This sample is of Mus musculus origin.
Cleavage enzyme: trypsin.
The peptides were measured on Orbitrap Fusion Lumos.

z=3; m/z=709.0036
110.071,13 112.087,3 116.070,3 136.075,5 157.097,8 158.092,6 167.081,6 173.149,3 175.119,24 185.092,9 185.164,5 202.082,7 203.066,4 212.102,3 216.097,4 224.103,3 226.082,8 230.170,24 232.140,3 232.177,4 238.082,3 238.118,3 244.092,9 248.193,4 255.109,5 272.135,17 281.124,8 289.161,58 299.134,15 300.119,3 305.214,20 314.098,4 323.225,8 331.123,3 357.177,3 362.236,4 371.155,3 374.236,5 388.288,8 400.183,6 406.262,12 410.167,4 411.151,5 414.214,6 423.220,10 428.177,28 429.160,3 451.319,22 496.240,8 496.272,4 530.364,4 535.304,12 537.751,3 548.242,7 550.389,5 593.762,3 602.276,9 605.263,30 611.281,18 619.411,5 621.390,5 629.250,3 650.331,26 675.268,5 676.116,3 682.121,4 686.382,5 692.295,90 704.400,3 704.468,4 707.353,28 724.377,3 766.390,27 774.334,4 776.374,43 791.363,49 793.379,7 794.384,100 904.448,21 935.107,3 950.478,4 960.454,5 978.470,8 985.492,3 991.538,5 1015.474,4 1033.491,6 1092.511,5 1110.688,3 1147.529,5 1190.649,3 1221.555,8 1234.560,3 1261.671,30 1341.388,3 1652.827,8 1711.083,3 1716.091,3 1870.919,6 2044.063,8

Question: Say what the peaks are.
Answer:
  112.087 immonium R-NH3
  157.097 internal-SP-CO
  158.092 y(1)-NH3
  167.081 internal-SP-H2O
  175.119 y(1)
  185.092 internal-SP
  202.082 internal-SN
  203.066 internal-SD
  216.097 internal-NE-CO
  226.082 internal-NE-H2O
  244.092 internal-NE
  272.135 y(2)-NH3
  281.124 internal-PSN-H2O
  289.161 y(2)
  299.134 internal-PSN
  305.214 intact tag
  331.123 internal-SNE
  357.177 internal-NEL
  406.262 b(1)
  428.177 internal-PSNE
  535.304 b(2)
  548.242 y(5)
  605.263 y(6)
  650.331 b(3)
  675.268 y(7)-NH3
  692.295 y(7)
  707.353 b(4)
  766.390 a(5)
  774.334 y(8)-NH3
  776.374 b(5)-H2O
  791.363 y(8)
  794.384 b(5)
  904.448 y(9)
  950.478 a(7)
  960.454 b(7)-H2O
  978.470 b(7)
  1015.474 y(10)-H2O
  1033.491 y(10)
  1092.511 b(8)
  1147.529 y(11)
  1221.555 b(9)
  1234.560 y(12)

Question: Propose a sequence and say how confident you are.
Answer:
* [+304.2071]-TEDGSPSNELVSGGSDNR [0.99]

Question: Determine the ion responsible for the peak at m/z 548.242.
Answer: The peak at m/z 548.242 belongs to y(5), i.e. the last 5 residues (GSDNR), charge 1+.

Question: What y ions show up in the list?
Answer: y1, y2, y5, y6, y7, y8, y9, y10, y11 and y12.